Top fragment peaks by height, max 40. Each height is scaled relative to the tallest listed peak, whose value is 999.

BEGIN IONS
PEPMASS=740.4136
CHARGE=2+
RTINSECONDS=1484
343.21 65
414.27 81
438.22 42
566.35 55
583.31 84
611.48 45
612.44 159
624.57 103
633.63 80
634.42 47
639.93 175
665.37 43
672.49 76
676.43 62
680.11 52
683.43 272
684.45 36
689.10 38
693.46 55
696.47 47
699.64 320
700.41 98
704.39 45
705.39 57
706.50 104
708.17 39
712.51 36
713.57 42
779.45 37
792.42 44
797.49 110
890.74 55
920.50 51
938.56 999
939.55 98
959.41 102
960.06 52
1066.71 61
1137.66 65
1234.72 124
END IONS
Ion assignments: y6 = 683.43, y9 = 938.56, y10 = 1066.71, y11 = 1137.66, y12++ = 633.63, b4 = 414.27, b8 = 797.49, b12 = 1234.72, y6-H2O = 665.37, y9-H2O = 920.50, y12-H2O++ = 624.57, b8-H2O = 779.45, a6 = 611.48, y6 13C = 684.45, y9 13C = 939.55
What it could be:
- TLQAKPSAPPQDVK: 0.90
Modifications: none; Molecular formula: C65H110N18O21; Calculated mass: 1478.8093 Da; Intensity explained: 53%; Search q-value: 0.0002; Neutral mass: 1478.813 Da; Residues whose order the peaks leave open: T1-L2, P6-A8, P9-D12, V13-K14

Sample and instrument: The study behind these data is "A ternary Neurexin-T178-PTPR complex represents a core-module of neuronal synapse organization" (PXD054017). The study's record names Mus musculus and Rattus norvegicus. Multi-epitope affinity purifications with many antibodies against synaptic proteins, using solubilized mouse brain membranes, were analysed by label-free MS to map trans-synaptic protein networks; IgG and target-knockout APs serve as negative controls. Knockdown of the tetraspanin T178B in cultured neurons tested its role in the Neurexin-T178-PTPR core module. Experimental condition: material: brain membrane fraction; treatment: affinity purification with anti-NRX1-3; method: Orbitrap Elite, CID top10. The digestion used trypsin. How were the ions fragmented? By CID. Low-resolution MS/MS; allow 0.5 m/z on fragment masses.